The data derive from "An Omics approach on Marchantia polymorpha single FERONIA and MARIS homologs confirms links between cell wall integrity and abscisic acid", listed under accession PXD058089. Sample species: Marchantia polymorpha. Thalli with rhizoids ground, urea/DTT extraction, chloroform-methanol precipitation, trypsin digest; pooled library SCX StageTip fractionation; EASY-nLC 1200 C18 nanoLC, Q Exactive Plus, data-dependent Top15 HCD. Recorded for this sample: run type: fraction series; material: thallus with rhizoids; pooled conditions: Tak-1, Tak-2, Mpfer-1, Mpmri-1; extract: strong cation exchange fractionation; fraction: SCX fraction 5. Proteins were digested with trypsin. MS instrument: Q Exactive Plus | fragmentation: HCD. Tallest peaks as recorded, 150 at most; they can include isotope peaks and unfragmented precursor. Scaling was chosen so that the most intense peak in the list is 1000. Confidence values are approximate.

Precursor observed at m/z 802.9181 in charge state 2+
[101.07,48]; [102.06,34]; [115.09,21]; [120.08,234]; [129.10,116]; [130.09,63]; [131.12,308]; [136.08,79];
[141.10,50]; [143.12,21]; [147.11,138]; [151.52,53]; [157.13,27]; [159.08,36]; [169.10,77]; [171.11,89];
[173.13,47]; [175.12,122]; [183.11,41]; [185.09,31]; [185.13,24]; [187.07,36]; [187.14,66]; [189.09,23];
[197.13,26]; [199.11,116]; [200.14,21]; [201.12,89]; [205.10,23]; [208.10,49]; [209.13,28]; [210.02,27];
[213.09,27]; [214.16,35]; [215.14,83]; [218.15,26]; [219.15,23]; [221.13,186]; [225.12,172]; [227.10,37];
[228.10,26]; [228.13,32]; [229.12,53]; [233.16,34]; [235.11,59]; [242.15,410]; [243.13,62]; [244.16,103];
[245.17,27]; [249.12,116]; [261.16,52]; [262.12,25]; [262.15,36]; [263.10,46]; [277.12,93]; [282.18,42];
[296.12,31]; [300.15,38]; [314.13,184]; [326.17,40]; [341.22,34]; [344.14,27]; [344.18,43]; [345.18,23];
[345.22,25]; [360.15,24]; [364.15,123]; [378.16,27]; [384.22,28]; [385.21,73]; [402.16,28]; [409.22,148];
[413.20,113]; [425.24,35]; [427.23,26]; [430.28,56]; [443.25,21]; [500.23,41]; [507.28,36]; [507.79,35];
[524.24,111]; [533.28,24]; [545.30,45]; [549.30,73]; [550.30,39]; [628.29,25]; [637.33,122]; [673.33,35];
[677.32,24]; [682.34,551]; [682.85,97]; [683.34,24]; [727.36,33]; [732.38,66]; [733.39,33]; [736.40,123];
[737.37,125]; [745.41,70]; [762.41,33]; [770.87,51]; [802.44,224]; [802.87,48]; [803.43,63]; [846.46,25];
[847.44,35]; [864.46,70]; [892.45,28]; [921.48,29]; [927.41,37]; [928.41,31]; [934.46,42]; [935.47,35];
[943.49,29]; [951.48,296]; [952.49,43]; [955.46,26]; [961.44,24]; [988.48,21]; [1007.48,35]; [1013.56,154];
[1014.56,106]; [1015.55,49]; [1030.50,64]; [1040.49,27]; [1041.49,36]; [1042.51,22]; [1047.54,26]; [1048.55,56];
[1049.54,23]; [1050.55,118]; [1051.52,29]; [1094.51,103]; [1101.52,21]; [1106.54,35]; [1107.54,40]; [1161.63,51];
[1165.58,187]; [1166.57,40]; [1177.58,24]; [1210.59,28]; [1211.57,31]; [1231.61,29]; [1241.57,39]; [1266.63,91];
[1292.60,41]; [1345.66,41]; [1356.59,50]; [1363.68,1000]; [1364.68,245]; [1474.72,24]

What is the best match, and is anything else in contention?
IQPTDVSQVLDFSR
Estimated confidence: 99%
Runners-up: n/a

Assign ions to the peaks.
{"101.07": "immonium Q", "120.08": "immonium F", "171.11": "int(PT-CO)", "175.12": "y1", "199.11": "int(PT)", "200.14": "int(QV-CO)", "201.12": "int(LD-CO)", "214.16": "a2", "225.12": "b2-NH3", "228.13": "int(QV)", "229.12": "int(LD)", "235.11": "int(FS)", "242.15": "b2", "262.15": "y2", "263.10": "int(DF)", "296.12": "int(PTD-H2O)", "314.13": "int(PTD)", "341.22": "int(QVL)", "409.22": "y3", "413.20": "int(PTDV)", "500.23": "int(PTDVS)", "524.24": "y4", "628.29": "int(PTDVSQ)", "637.33": "y5", "673.33": "y12-H2O 2+", "682.34": "y12 2+", "682.85": "y12 2+ iso1", "683.34": "y12 2+ iso2", "736.40": "y6", "737.37": "y13-H2O 2+", "864.46": "y7", "934.46": "y8-NH3", "935.47": "y8-NH3 iso1", "951.48": "y8", "952.49": "y8 iso1", "1050.55": "y9", "1165.58": "y10", "1266.63": "y11", "1345.66": "y12-H2O", "1363.68": "y12", "1364.68": "y12 iso1", "1474.72": "y13-NH3"}

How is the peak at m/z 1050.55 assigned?
mz=1050.55; ion=y9; description=the last 9 residues (VSQVLDFSR), charge 1+

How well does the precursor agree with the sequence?
theoretical_mz=802.9176; error=+0.7 ppm.

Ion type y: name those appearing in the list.
y1, y2, y3, y4, y5, y6, y7, y8, y9, y10, y11 and y12.

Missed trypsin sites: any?
There are none.